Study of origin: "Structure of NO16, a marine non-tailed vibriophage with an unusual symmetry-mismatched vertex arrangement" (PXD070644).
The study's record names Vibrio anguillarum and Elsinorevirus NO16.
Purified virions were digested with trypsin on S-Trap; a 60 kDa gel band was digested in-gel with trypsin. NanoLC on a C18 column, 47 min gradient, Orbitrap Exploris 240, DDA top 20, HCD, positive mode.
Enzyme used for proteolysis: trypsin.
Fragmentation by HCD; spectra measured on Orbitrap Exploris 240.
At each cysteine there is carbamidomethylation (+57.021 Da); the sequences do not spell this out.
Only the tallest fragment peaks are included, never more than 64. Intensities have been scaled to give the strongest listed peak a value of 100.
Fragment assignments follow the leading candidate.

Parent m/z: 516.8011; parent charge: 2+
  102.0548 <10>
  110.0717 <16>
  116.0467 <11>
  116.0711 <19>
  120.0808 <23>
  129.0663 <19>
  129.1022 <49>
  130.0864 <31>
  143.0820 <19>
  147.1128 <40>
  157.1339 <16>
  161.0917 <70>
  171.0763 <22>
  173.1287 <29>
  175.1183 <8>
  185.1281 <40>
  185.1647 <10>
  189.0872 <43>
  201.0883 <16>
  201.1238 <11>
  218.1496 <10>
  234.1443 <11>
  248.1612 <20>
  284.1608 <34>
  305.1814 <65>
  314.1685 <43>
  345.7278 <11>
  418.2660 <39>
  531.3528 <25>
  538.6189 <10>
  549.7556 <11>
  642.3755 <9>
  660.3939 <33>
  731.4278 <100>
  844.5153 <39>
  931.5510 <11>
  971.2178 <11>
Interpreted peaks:
mz,ion
147.1128,y1
248.1612,y2
305.1814,y3
418.2660,y4
531.3528,y5
660.3939,y6
731.4278,y7
844.5153,y8
931.5510,y9
189.0872,b2
129.1022,y1-H2O
130.0864,y1-NH3
171.0763,b2-H2O
284.1608,b3-H2O
161.0917,a2
157.1339,internal-LA-CO
173.1287,internal-SL-CO
185.1281,internal-LA
201.0883,internal-AE
201.1238,internal-SL
102.0548,imm E
Matches:
1) TSLAELLGTK (confidence 99%)
Modified residues: none; Formula: C45H81N11O16; Calculated monoisotopic mass: 1031.5863 Da; Explained intensity: 75%; Cleavages seen: 9 of 9